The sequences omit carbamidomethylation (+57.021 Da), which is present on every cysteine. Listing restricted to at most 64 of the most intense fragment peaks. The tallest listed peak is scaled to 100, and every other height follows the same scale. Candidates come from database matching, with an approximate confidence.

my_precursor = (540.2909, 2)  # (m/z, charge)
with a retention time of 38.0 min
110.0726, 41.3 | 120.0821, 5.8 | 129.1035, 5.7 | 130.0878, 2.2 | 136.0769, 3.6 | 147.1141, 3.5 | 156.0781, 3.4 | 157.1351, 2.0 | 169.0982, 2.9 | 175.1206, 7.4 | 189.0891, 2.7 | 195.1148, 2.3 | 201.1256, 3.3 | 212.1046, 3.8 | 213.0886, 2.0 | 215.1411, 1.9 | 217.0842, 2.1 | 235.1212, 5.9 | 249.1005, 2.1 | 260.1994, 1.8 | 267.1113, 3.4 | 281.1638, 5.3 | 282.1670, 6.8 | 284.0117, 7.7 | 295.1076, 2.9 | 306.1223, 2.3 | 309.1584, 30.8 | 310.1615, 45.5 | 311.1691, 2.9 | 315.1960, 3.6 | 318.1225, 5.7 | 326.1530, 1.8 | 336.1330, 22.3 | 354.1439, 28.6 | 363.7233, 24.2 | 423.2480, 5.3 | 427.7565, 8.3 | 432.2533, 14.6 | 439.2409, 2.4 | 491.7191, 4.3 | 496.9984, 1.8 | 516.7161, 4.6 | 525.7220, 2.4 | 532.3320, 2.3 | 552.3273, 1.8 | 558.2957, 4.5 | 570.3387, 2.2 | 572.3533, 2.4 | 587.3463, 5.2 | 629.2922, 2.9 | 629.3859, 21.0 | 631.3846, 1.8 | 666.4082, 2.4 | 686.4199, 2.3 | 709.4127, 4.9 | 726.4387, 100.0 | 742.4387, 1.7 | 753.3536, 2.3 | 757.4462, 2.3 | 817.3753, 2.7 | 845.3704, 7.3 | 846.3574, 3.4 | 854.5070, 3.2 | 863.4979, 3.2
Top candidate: SEHPPMILR [0.99]
Molecular formula: C47H78N14O13S; Precursor error: +7.3 ppm; Cleavages seen: 5 of 8; Protein match: WD repeat domain phosphoinositide-interacting protein 2 (WIPI2, Q9Y4P8); Location: 444-452; Species: Homo sapiens
Ions assigned: 110.07 [H immonium] | 175.12 [y1] | 189.09 [a2] | 195.11 [PP internal] | 217.08 [b2] | 235.12 [HP internal] | 249.10 [EH-H2O internal] | 267.11 [EH internal] | 315.20 [y5(2+)] | 336.13 [b3-H2O] | 354.14 [b3] | 363.72 [y6(2+)] | 432.25 [y7(2+)] | 439.24 [PPMI internal] | 532.33 [y4] | 552.33 [PPMIL internal] | 629.39 [y5] | 709.41 [y6-NH3] | 726.44 [y6] | 863.50 [y7]

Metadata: The analysed material came from Homo sapiens. Which fragmentation method? HCD.